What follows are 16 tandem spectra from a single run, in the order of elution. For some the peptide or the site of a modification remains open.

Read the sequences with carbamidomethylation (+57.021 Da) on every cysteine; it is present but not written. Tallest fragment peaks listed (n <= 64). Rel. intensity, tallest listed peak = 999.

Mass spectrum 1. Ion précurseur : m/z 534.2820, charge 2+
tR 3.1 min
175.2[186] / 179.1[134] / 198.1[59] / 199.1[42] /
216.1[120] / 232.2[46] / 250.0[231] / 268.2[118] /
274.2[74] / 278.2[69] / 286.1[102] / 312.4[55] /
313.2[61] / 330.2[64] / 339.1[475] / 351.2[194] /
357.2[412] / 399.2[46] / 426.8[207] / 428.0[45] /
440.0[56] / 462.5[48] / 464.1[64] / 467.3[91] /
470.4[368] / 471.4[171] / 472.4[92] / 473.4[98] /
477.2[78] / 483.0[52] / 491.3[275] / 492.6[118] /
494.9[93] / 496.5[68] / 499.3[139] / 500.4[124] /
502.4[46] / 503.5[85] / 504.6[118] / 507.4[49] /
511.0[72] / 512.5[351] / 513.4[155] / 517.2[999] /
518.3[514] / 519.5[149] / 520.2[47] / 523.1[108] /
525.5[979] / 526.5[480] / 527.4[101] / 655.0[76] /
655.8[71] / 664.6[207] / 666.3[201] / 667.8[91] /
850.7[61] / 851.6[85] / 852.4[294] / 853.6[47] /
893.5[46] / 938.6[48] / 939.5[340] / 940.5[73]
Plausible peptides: unassigned

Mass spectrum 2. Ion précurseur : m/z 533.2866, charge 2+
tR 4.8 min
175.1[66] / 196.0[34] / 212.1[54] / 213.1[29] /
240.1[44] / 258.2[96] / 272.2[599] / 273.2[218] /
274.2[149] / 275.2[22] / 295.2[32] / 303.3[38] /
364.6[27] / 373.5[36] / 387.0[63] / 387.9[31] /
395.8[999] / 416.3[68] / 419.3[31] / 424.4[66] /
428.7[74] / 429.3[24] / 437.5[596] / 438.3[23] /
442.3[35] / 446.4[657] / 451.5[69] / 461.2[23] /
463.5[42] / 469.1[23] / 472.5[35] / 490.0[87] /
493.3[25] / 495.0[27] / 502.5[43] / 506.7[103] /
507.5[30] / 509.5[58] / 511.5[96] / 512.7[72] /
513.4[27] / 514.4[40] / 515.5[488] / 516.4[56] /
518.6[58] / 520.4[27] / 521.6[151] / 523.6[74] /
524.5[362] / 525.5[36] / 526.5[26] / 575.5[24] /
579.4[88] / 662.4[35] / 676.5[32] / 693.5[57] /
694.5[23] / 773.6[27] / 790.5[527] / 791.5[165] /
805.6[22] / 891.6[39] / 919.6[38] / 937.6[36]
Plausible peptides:
1) SSTPNYLRK, 98%
Fragment annotation: 395.8 [y6^2], 446.4 [y7^2], 437.5 [y7-H2O^2], 790.5 [y6], 524.5 [p-H2O^2], 791.5 [y6 M+1], 258.2 [b3-H2O], 579.4 [y4], 490.0 [y8^2], 416.3 [y3], 175.1 [b2], 693.5 [y5], 303.3 [y2], 919.6 [b8], 676.5 [y5-NH3], 694.5 [y5 M+1]

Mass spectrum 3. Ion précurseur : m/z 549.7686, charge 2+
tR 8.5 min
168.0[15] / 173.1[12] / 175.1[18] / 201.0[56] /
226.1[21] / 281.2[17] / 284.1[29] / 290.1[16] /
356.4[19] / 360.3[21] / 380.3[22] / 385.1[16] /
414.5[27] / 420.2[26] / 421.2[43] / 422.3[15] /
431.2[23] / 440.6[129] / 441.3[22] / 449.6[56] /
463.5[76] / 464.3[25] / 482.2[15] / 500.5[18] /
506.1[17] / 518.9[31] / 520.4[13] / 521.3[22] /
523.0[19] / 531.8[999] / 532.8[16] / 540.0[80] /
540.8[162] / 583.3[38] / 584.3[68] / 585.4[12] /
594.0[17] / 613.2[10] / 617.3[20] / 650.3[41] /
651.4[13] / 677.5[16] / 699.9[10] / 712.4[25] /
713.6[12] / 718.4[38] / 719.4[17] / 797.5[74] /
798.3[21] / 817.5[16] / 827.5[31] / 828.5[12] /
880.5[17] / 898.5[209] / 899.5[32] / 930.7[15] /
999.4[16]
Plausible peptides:
1) VTTFEDGTTK, 90%
Fragment annotation: 898.5 [y8], 540.8 [p-H2O^2], 440.6 [y8-H2O^2], 797.5 [y7], 201.0 [b2], 421.2 [a4], 650.3 [y6], 899.5 [y8 M+1], 284.1 [b3-H2O], 431.2 [b4-H2O], 521.3 [y5], 798.3 [y7 M+1], 651.4 [y6 M+1]

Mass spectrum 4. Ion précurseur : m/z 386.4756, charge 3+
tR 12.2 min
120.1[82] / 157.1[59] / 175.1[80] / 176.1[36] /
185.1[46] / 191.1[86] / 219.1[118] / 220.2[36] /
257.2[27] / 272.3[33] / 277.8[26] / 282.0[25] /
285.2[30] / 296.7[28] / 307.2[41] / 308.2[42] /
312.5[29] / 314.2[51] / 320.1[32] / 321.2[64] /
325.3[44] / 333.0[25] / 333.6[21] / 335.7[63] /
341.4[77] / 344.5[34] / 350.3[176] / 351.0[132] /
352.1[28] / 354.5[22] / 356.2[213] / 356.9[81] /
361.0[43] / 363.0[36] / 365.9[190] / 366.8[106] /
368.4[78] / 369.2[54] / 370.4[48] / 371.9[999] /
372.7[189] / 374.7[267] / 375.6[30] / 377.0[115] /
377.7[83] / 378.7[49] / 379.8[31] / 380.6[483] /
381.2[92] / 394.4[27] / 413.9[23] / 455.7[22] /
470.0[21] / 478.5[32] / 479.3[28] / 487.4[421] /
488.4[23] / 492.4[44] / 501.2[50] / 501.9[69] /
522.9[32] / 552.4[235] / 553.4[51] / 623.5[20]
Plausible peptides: no confident match

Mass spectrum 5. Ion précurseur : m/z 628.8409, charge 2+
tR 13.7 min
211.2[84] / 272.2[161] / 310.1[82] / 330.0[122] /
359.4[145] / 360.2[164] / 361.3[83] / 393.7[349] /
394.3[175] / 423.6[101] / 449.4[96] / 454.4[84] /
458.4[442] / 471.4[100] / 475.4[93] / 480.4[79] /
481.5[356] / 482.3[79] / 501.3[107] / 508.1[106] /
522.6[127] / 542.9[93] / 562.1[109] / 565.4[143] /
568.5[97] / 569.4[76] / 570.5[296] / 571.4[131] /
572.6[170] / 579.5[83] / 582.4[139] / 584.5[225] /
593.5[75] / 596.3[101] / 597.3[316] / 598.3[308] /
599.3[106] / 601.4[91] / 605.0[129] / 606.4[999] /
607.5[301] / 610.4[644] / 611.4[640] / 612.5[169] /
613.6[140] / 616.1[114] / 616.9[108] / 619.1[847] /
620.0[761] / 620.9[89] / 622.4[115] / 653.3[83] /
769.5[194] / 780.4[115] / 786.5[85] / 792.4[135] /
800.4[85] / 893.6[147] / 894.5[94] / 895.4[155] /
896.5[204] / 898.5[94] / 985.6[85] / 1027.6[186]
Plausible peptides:
1) IVEEFGGPRPR, 95%
Fragment annotation: 458.4 [y8^2], 393.7 [y7^2], 572.6 [y10^2], 272.2 [y2], 582.4 [y5], 471.4 [b4], 985.6 [b9], 786.5 [y7]

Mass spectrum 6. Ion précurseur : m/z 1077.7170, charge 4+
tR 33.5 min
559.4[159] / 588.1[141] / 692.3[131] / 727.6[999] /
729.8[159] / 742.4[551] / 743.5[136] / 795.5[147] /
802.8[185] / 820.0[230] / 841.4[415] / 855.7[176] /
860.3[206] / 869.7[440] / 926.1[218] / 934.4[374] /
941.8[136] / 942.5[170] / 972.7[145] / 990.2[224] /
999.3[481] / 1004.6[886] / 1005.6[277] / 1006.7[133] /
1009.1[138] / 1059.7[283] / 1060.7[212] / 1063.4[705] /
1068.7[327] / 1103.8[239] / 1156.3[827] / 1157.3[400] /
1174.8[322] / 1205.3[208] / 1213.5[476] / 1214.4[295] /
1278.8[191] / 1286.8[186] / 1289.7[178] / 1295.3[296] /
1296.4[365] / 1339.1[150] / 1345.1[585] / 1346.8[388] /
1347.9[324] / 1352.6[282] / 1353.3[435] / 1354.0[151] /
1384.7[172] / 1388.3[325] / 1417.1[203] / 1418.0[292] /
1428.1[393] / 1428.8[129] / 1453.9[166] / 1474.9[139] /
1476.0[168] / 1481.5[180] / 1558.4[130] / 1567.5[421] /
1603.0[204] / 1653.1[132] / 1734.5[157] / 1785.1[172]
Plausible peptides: not identified

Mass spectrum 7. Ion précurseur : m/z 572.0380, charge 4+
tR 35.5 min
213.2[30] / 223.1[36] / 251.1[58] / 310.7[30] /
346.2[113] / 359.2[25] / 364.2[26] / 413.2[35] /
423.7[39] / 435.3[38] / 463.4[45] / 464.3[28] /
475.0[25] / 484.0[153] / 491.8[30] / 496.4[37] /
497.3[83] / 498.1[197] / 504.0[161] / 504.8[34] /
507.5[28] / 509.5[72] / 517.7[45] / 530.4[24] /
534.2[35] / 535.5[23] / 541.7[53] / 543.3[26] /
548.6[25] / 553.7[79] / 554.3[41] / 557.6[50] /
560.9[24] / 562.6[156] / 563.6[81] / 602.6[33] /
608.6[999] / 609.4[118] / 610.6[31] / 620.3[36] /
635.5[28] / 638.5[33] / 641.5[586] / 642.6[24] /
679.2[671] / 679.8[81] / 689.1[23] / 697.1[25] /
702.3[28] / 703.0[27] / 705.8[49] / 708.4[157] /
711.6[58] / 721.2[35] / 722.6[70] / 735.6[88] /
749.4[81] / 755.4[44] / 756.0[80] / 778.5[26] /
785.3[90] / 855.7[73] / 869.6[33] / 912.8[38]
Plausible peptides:
1) YSLVLSLPHGYSGAGPEHSSAR, 80%
Fragment annotation: 608.6 [y18^3], 679.2 [y20^3 or b13-H2O^2], 641.5 [y19^3], 498.1 [y15-H2O^3], 504.0 [y15^3], 708.4 [y21^3], 346.2 [b3-H2O], 251.1 [b2], 463.4 [b4], 755.4 [y15^2], 223.1 [a2], 364.2 [b3]

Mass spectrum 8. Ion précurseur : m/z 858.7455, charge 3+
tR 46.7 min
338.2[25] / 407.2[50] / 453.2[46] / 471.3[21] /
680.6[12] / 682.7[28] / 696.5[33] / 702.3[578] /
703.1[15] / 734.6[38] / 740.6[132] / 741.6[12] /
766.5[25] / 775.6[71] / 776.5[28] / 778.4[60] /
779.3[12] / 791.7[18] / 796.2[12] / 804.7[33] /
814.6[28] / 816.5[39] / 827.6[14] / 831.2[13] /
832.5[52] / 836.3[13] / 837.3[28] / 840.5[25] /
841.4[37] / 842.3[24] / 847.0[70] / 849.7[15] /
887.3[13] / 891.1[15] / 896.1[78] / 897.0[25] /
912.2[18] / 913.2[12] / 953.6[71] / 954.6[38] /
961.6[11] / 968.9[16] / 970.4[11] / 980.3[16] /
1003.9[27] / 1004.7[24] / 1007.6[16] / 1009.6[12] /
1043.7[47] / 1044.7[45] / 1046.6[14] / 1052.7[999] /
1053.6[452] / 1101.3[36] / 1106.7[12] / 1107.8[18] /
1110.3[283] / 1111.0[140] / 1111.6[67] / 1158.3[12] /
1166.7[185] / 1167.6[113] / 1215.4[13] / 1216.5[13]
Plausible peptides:
1) ELLDPTDQLWCTTCHMAVQKK, 99%
Fragment annotation: 1052.7 [y17^2], 702.3 [y17^3], 1110.3 [y18^2], 1166.7 [y19^2], 740.6 [y18^3], 896.1 [y14^2], 775.6 [y12^2], 953.6 [y15^2], 453.2 [b4-H2O], 841.4 [y7], 682.7 [y11^2], 1003.9 [y16^2], 338.2 [b3-H2O], 842.3 [y7 M+1], 471.3 [b4]

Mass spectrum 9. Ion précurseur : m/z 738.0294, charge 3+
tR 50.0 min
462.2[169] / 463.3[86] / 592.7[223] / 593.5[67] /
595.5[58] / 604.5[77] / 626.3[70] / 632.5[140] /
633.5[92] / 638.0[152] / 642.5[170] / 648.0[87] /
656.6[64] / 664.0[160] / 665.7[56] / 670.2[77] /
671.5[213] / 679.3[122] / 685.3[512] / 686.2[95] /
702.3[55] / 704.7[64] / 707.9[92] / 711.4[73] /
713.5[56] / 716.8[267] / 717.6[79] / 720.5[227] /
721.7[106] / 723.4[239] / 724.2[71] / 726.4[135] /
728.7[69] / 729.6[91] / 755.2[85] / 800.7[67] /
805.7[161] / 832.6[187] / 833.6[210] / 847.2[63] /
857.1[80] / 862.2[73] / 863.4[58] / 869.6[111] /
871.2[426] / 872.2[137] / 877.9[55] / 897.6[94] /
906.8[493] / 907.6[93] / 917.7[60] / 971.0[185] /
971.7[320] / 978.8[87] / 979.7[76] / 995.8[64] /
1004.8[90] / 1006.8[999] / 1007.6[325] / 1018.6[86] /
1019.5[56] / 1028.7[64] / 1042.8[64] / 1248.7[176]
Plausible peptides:
1) SLAEAMTNVTQELHCVPPSK, 85%
Fragment annotation: 1006.8 [y18^2], 906.8 [y16^2], 871.2 [y15^2], 671.5 [y18^3], 971.0 [y17^2], 805.7 [y14^2], 1018.6 [b10], 755.2 [y13^2], 1019.5 [b10 M+1]

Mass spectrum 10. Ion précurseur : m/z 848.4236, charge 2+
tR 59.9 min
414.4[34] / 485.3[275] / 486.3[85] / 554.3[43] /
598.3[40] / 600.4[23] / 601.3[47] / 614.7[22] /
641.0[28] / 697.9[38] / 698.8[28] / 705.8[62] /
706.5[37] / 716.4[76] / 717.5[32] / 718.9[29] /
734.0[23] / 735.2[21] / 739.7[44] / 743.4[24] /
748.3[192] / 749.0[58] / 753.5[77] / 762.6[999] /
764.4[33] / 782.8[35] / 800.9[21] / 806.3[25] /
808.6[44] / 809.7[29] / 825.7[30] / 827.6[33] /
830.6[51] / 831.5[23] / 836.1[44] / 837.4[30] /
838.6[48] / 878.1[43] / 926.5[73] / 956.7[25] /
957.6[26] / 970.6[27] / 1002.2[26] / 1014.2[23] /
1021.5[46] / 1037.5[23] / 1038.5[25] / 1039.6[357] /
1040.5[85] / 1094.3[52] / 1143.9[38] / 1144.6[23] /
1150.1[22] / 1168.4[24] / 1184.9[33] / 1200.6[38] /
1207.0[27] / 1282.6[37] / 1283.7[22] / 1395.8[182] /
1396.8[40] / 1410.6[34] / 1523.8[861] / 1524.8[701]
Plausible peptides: unidentified

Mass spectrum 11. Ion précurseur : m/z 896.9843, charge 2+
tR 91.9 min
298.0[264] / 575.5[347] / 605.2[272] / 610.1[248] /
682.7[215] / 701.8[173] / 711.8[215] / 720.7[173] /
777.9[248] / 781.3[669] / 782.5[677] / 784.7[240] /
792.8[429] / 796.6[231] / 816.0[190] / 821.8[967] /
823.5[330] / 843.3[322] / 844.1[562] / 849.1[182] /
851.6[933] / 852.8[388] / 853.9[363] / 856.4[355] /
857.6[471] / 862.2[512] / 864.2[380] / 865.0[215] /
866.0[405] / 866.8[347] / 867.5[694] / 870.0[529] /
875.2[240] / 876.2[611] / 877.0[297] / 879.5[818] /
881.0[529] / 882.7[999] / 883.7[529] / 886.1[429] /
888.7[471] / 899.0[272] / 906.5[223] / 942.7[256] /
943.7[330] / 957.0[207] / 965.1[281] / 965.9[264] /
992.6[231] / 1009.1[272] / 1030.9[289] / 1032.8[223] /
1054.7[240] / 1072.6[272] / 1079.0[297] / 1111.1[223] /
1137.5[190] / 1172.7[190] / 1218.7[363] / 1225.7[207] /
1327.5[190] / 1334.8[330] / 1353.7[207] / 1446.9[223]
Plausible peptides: unknown

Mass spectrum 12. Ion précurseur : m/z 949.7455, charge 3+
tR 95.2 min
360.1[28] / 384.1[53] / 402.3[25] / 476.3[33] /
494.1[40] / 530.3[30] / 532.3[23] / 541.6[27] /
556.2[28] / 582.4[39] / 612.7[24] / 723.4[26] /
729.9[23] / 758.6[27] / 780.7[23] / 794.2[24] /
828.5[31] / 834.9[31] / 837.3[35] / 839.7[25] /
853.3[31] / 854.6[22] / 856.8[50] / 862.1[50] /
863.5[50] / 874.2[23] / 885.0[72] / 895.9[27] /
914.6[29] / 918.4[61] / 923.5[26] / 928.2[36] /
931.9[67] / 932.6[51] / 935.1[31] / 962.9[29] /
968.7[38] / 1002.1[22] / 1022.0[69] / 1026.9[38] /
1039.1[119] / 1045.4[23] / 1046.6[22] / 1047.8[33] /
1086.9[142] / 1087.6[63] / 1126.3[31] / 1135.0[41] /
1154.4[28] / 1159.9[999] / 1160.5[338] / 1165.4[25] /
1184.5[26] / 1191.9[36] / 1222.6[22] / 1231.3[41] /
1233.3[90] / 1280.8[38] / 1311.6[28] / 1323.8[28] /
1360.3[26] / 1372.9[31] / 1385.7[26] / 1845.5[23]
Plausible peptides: unidentified

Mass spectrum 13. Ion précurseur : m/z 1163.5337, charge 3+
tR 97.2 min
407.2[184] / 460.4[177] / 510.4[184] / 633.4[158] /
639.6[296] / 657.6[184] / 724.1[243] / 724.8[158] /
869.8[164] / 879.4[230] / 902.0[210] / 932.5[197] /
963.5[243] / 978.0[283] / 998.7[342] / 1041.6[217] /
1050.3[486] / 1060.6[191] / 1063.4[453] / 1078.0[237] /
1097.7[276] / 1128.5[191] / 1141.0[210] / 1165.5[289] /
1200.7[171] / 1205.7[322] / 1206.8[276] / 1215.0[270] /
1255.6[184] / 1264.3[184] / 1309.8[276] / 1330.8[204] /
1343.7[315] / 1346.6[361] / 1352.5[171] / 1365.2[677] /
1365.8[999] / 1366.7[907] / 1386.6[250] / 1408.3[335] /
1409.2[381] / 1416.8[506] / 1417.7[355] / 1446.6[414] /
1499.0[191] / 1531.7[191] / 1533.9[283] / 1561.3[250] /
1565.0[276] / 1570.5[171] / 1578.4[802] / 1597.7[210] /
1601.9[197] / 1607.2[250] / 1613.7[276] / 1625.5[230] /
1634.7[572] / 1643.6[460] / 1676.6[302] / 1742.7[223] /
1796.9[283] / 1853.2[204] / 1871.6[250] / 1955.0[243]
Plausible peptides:
1) TASTVQNLFNEQISCMEGISSFEEEPLIEGE, 60%
Fragment annotation: 1365.8 [y12], 1366.7 [y12 M+1], 1578.4 [b28^2], 1416.8 [b25^2], 1446.6 [b13], 1205.7 [b11], 1533.9 [b14], 1206.8 [b11 M+1], 724.1 [b13^2], 657.6 [y6], 460.4 [b5], 1352.5 [b24^2]

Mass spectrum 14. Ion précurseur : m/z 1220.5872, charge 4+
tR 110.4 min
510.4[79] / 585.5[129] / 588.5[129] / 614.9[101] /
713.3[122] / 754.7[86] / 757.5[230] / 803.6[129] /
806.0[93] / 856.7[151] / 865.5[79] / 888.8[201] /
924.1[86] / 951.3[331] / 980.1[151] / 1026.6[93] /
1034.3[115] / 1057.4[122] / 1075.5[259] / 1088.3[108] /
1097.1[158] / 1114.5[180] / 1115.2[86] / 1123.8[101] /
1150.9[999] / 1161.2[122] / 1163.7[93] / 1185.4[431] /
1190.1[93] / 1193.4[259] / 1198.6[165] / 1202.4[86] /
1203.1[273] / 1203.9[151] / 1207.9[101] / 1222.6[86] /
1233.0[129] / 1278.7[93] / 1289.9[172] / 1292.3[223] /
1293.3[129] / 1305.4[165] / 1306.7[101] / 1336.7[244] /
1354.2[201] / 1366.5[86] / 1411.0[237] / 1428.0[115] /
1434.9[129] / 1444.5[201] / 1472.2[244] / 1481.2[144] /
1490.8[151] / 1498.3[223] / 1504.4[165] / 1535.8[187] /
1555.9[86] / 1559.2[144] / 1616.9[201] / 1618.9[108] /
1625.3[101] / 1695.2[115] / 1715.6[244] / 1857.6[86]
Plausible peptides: unassigned

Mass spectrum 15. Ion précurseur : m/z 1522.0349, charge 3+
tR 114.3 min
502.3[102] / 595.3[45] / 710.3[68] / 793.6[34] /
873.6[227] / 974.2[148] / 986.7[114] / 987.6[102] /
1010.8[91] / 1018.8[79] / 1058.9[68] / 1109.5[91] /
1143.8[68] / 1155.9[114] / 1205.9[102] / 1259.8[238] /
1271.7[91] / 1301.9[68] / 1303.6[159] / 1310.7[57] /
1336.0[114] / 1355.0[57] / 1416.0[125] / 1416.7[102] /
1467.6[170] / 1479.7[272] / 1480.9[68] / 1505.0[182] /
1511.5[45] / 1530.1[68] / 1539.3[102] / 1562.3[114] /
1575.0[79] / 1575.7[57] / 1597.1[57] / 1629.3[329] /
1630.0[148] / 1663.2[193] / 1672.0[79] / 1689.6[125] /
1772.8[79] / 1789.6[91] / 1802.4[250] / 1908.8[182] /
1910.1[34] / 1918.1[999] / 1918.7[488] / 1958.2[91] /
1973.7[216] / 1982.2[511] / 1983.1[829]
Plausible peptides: not identified

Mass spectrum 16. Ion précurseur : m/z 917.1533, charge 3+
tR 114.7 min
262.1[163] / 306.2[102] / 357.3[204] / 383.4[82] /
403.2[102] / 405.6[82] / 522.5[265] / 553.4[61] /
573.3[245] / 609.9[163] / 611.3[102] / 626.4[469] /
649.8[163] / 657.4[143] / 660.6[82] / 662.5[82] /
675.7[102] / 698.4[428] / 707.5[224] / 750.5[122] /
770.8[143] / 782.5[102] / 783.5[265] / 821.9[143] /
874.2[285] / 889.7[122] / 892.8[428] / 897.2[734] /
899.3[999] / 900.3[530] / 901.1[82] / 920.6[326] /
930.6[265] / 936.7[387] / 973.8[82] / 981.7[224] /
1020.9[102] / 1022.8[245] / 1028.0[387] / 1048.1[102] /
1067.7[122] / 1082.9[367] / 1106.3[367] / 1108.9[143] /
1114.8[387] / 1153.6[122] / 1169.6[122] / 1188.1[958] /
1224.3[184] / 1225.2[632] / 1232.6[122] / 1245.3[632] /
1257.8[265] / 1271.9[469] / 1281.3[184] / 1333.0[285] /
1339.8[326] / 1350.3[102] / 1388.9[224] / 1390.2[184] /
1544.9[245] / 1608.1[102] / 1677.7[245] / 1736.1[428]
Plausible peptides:
1) VWALWNEGNLFSLSLAQLQGFLSR, 75%
Fragment annotation: 1188.1 [b21^2], 892.8 [b16-H2O^2], 1114.8 [b20^2], 1333.0 [y12], 522.5 [y4], 930.6 [y8-H2O], 707.5 [y6], 981.7 [y18-H2O^2], 357.3 [b3], 262.1 [y2 or y4^2], 770.8 [b6], 1232.6 [y22^2]

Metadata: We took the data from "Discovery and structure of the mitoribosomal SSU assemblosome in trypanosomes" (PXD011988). The biological source of the sample is Trypanosoma brucei brucei TREU927. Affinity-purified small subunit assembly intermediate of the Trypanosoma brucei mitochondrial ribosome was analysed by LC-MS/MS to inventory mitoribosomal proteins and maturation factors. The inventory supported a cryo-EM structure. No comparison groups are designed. Sample conditions: strain: TREU927; material: affinity-purified mitoribosomal small subunit assembly intermediate. Proteolysis: trypsin. Spectra were acquired on LTQ Orbitrap Elite. Fragment m/z values are accurate only to about 0.5.